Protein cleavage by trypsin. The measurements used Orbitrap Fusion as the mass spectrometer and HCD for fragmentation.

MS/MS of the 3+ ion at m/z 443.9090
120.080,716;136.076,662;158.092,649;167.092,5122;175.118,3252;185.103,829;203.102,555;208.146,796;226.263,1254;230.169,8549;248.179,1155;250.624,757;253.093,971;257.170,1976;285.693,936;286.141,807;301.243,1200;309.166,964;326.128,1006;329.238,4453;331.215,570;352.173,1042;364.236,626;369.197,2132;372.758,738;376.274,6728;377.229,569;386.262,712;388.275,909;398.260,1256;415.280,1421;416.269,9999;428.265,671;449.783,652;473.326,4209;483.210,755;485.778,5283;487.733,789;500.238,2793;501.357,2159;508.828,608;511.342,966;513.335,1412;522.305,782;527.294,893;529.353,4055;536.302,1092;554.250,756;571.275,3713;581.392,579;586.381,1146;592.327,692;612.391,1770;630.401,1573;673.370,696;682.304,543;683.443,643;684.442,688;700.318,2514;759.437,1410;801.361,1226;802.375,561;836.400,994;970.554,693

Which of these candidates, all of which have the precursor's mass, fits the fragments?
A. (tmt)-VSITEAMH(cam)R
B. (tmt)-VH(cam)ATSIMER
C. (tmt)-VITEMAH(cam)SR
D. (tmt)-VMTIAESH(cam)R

A: (tmt)-VSITEAMH(cam)R.

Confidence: fairly high, 90%
Peak identities:
- y1-NH3, 158.092
- y1, 175.118
- y2++, 185.103
- intact tag, 230.169
- y3++, 250.624
- y4++, 286.141
- a1, 301.243
- int. MH(cam), 326.128
- b1, 329.238
- y2-NH3, 352.173
- y2, 369.197
- a2, 388.275
- b2-H2O, 398.260
- b2, 416.269
- y3-NH3, 483.210
- y3, 500.238
- a3, 501.357
- b3-H2O, 511.342
- b3, 529.353
- y4-NH3, 554.250
- y4, 571.275
- b4-H2O, 612.391
- b4, 630.401
- y5-H2O, 682.304
- y5, 700.318
- b5, 759.437
- y6, 801.361